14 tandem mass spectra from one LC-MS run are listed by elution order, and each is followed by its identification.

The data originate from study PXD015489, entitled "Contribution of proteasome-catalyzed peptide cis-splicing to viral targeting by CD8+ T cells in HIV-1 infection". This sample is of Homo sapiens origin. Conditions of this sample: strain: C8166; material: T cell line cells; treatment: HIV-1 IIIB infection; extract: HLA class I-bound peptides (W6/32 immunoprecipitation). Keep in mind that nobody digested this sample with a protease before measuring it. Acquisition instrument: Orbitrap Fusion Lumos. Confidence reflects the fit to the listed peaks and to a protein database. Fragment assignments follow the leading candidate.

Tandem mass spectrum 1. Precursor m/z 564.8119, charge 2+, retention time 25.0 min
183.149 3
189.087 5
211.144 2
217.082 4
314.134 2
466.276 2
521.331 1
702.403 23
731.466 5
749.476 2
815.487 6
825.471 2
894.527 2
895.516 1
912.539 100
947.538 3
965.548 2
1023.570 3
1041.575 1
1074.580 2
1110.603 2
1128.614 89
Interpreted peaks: internal PI-28 = 183.149; a(2) = 189.087; internal PI = 211.144; b(2) = 217.082; b(3) = 314.134; y(3) = 466.276; internal HVRK = 521.331; y(5) = 702.403; internal PIHVRK = 731.466; y(6) = 815.487; y(7)-17 = 895.516; y(7) = 912.539; b(8) = 947.538; y(8)-18 = 1023.570; y(8) = 1041.575; parent = 1128.614
Proposed peptide: SEPIHVRKY [firm, 99%]
Monoisotopic mass: 1127.6087 Da; Matched intensity: 95%; Measured neutral mass: 1127.609 Da

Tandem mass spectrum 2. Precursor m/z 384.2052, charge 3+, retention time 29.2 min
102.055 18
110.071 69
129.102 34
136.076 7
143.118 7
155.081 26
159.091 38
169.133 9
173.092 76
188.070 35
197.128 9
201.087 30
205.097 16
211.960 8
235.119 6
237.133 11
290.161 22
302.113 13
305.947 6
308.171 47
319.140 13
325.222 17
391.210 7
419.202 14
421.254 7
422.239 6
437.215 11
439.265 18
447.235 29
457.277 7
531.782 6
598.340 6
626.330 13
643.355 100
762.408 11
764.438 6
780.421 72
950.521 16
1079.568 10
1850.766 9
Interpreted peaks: imm(E) = 102.055; imm(H) = 110.071; imm(W) = 159.091; internal PV-28 = 169.133; a(2) = 173.092; internal PV = 197.128; b(2) = 201.087; y(1) = 205.097; internal HP = 235.119; internal VH = 237.133; y(2)-17 = 302.113; internal AVH = 308.171; y(2) = 319.140; internal PVK = 325.222; internal EAVH = 437.215; internal PVKN = 439.265; y(3) = 447.235; y(5)-17 = 626.330; y(5) = 643.355; y(6) = 780.421; y(8) = 950.521; y(9) = 1079.568
Proposed peptide: AEAVHPVKNW [firm, 99%]
Monoisotopic mass: 1149.5931 Da; Matched intensity: 74%; Measured neutral mass: 1149.594 Da

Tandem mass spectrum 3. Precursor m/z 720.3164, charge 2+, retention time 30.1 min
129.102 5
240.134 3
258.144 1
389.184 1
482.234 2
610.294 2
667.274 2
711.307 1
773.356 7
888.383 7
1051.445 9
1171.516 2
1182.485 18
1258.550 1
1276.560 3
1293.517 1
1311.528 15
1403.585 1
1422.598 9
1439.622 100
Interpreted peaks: b(2)-18 = 240.134; b(2) = 258.144; b(3) = 389.184; y(4) = 482.234; y(5) = 610.294; b(5) = 667.274; parent-18^2+ = 711.307; y(6) = 773.356; y(7) = 888.383; y(8) = 1051.445; b(9) = 1171.516; y(9) = 1182.485; b(10) = 1258.550; y(10)-18 = 1293.517; y(10) = 1311.528; parent = 1439.622
Proposed peptide: KEMYDYQGRSY [firm, 99%]
Monoisotopic mass: 1438.6187 Da; Matched intensity: 90%; Measured neutral mass: 1438.618 Da

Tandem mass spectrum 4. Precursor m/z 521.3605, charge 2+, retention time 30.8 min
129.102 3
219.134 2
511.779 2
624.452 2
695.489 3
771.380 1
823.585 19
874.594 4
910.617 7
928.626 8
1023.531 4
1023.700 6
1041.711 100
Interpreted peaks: y(2) = 219.134; b(5) = 624.452; b(6) = 695.489; b(7) = 823.585; b(8) = 910.617; y(8) = 928.626; parent = 1041.711
Proposed peptide: LLRLKAKSL [firm, 99%]
Monoisotopic mass: 1040.7070 Da; Matched intensity: 87%; Measured neutral mass: 1040.706 Da

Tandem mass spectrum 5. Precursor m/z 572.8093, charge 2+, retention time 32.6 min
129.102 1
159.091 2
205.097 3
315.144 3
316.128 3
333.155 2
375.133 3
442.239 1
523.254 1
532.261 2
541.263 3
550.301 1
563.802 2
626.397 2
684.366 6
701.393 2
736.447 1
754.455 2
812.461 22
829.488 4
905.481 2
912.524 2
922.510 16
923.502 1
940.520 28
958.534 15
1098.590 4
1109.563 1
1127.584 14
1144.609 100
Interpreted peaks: imm(W) = 159.091; y(1) = 205.097; y(2)-18 = 315.144; y(2)-17 = 316.128; y(2) = 333.155; b(4) = 442.239; parent-18^2+ = 563.802; b(6) = 684.366; b(7) = 812.461; a(8) = 912.524; b(8)-18 = 922.510; b(8) = 940.520; parent = 1144.609
Proposed peptide: GEVRLEKQW [firm, 99%]
Monoisotopic mass: 1143.6037 Da; Matched intensity: 77%; Measured neutral mass: 1143.604 Da

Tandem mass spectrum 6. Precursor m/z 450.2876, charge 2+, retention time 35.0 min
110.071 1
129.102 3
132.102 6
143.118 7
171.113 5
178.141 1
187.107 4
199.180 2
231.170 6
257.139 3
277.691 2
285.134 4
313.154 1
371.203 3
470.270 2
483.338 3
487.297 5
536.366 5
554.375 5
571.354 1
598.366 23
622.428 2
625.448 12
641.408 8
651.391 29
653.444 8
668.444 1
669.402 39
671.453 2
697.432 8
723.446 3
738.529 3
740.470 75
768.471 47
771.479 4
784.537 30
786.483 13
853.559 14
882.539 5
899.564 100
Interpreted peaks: y(1) = 132.102; a(2) = 187.107; y(2) = 231.170; b(3) = 371.203; b(4) = 470.270; internal VRVK = 483.338; b(5) = 598.366; a(6) = 641.408; b(6)-18 = 651.391; y(6)-17 = 668.444; b(6) = 669.402; b(7) = 768.471; y(7) = 784.537; parent = 899.564
Proposed peptide: DVRVKAVL [firm, 99%]
Monoisotopic mass: 898.5600 Da; Matched intensity: 61%; Measured neutral mass: 898.561 Da

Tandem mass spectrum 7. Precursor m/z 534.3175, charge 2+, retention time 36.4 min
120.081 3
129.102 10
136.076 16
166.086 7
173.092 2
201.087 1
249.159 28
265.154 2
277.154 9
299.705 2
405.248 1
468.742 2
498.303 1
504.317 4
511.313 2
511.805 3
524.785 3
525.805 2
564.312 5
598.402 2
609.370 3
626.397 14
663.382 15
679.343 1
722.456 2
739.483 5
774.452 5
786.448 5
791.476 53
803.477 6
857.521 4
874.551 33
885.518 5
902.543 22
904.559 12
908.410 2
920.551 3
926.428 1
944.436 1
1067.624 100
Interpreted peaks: imm(F) = 120.081; imm(Y) = 136.076; y(1) = 166.086; a(2) = 249.159; y(2) = 265.154; b(2) = 277.154; b(3) = 405.248; b(4) = 504.317; parent-17^2+ = 525.805; y(5) = 564.312; y(6) = 663.382; y(7)-17 = 774.452; b(7)-17 = 786.448; y(7) = 791.476; b(7) = 803.477; a(8) = 874.551; b(8)-17 = 885.518; b(8) = 902.543; y(8) = 904.559; parent = 1067.624
Proposed peptide: YLKVKGNVF [firm, 99%]
Monoisotopic mass: 1066.6175 Da; Matched intensity: 84%; Measured neutral mass: 1066.620 Da

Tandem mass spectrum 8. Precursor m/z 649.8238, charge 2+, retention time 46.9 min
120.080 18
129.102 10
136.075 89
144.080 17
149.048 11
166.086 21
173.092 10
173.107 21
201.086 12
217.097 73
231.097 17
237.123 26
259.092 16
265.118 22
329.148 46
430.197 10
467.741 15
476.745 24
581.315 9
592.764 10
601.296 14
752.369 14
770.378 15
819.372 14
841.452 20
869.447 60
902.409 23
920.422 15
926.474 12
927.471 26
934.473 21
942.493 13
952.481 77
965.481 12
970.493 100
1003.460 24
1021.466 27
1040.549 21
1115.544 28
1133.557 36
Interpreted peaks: imm(F) = 120.080; imm(Y) = 136.075; y(1) = 166.086; a(2) = 231.097; internal TY-28 = 237.123; b(2) = 259.092; internal TY = 265.118; y(2) = 329.148; y(3) = 430.197; b(8)-18^2+ = 476.745; b(6)-18 = 752.369; b(6) = 770.378; a(7) = 841.452; b(7) = 869.447; y(7) = 927.471; a(8) = 942.493; b(8)-18 = 952.481; b(8) = 970.493; y(8) = 1040.549; b(9)-18 = 1115.544; b(9) = 1133.557
Proposed peptide: EEINRQVTYF [firm, 99%]
Monoisotopic mass: 1297.6303 Da; Matched intensity: 67%; Measured neutral mass: 1297.633 Da

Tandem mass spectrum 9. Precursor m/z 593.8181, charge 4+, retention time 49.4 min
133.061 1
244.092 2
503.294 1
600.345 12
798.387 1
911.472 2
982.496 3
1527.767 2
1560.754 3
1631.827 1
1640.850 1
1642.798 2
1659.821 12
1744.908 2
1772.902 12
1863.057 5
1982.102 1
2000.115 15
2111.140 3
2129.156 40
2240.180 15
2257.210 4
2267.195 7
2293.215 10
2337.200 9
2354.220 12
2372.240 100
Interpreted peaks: b(2) = 244.092; y(4) = 503.294; y(5) = 600.345; b(12) = 1560.754; a(13) = 1631.827; b(13)-17 = 1642.798; b(13) = 1659.821; a(14) = 1744.908; b(14) = 1772.902; y(15) = 1863.057; y(16)-18 = 1982.102; y(16) = 2000.115; y(17)-18 = 2111.140; y(17) = 2129.156; y(18)-17 = 2240.180; y(18) = 2257.210; parent = 2372.240
Proposed peptide: DQEHTYRVVRFEVIPQSIR [good, 90%]
Monoisotopic mass: 2371.2397 Da; Matched intensity: 83%; Measured neutral mass: 2371.243 Da

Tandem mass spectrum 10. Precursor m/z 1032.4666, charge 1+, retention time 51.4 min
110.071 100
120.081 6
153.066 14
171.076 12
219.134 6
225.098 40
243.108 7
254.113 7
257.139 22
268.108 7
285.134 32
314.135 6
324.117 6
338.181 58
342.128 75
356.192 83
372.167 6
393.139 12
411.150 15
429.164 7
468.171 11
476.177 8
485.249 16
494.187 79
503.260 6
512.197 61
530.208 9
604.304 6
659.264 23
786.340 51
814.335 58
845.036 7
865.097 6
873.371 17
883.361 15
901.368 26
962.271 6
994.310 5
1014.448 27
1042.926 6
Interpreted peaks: imm(H) = 110.071; imm(F) = 120.081; y(2) = 219.134; internal HS = 225.098; internal FH-28 = 257.139; internal FH = 285.134; a(3) = 314.135; y(3)-18 = 338.181; b(3) = 342.128; y(3) = 356.192; internal FHS = 372.167; b(4)-18 = 411.150; b(4) = 429.164; y(4)-18 = 485.249; y(4) = 503.260; b(5)-18 = 512.197; b(5) = 530.208; y(5) = 604.304; b(6)-18 = 659.264; a(7) = 786.340; b(7) = 814.335; a(8) = 873.371; b(8)-18 = 883.361; b(8) = 901.368; parent-18 = 1014.448
Proposed peptide: [Gln->pyro-Glu]-QETSTFHSL [firm, 99%]
Monoisotopic mass: 1031.4560 Da; Matched intensity: 80%; Measured neutral mass: 1031.459 Da

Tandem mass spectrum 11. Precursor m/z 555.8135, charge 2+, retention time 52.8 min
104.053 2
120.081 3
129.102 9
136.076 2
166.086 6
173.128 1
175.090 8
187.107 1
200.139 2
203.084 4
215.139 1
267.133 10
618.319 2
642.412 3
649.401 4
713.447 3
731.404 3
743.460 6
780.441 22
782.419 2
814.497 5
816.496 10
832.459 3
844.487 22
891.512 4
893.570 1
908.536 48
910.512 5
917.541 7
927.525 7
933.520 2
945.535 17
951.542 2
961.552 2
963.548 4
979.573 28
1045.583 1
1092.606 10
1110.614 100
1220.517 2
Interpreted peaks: imm(M) = 104.053; imm(F) = 120.081; y(1) = 166.086; a(2) = 175.090; internal AK = 200.139; b(2) = 203.084; internal LT = 215.139; y(2) = 267.133; b(5) = 618.319; y(5) = 649.401; b(6) = 731.404; y(6) = 780.441; a(7) = 816.496; b(7) = 844.487; y(7)-17 = 891.512; y(7) = 908.536; a(8) = 917.541; b(8)-18 = 927.525; b(8) = 945.535; y(8) = 979.573; parent = 1110.614
Proposed peptide: MAKMRLLTF [firm, 99%]
Monoisotopic mass: 1109.6089 Da; Matched intensity: 82%; Measured neutral mass: 1109.612 Da

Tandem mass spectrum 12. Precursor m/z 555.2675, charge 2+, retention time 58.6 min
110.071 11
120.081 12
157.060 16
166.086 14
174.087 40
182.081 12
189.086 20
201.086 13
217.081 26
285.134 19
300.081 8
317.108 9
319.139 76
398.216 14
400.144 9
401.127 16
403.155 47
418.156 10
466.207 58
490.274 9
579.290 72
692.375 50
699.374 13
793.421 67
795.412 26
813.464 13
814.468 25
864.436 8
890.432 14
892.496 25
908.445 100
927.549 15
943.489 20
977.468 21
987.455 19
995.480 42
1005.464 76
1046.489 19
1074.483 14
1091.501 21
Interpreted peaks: imm(H) = 110.071; imm(F) = 120.081; a(2) = 174.087; y(1) = 182.081; internal DT-28 = 189.086; internal DT = 217.081; internal FH = 285.134; b(3)-17 = 300.081; b(3) = 317.108; y(2) = 319.139; internal LFH = 398.216; b(4)-18 = 400.144; b(4)-17 = 401.127; b(4) = 418.156; y(3) = 466.207; y(4) = 579.290; y(5) = 692.375; y(6) = 793.421; y(7)-18 = 890.432; y(7) = 908.445; y(8)-18 = 977.468; y(8) = 995.480
Proposed peptide: NSDTLLFHY [firm, 99%]
Monoisotopic mass: 1108.5189 Da; Matched intensity: 64%; Measured neutral mass: 1108.520 Da

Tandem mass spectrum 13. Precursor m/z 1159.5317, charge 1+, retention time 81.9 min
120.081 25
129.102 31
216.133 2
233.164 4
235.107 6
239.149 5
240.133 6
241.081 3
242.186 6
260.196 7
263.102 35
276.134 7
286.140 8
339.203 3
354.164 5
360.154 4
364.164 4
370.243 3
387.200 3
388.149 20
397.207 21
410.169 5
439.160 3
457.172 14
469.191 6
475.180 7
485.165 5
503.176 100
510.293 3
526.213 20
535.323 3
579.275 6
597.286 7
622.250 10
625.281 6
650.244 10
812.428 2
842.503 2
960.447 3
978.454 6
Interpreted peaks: imm(F) = 120.081; internal KS = 216.133; internal FD-28 = 235.107; b(2) = 241.081; internal IK = 242.186; internal FD = 263.102; a(3) = 360.154; b(3) = 388.149; y(3) = 397.207; internal FDF = 410.169; a(4) = 475.180; b(4)-18 = 485.165; b(4) = 503.176; y(4) = 510.293; a(5) = 622.250; b(5) = 650.244; b(8)-18 = 960.447; b(8) = 978.454
Proposed peptide: [Gln->pyro-Glu]-QEFDFIKSY [firm, 99%]
Monoisotopic mass: 1158.5233 Da; Matched intensity: 64%; Measured neutral mass: 1158.524 Da

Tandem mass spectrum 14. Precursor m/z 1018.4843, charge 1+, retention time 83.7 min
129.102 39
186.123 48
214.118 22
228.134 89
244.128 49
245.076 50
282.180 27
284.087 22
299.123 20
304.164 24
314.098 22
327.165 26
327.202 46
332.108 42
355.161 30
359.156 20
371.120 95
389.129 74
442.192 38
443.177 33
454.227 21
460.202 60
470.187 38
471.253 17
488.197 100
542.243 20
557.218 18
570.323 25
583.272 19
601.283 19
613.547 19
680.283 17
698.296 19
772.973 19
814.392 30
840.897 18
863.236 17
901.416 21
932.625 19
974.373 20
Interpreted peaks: internal SGV = 244.128; b(2) = 245.076; y(2) = 304.164; internal VLN = 327.202; b(3) = 332.108; b(4)-18 = 371.120; b(4) = 389.129; a(5) = 460.202; b(5)-18 = 470.187; b(5) = 488.197; b(6)-18 = 583.272; b(6) = 601.283; b(7)-17 = 698.296; b(8) = 814.392
Proposed peptide: DESGVLNVW [firm, 99%]
Monoisotopic mass: 1017.4767 Da; Matched intensity: 49%; Measured neutral mass: 1017.477 Da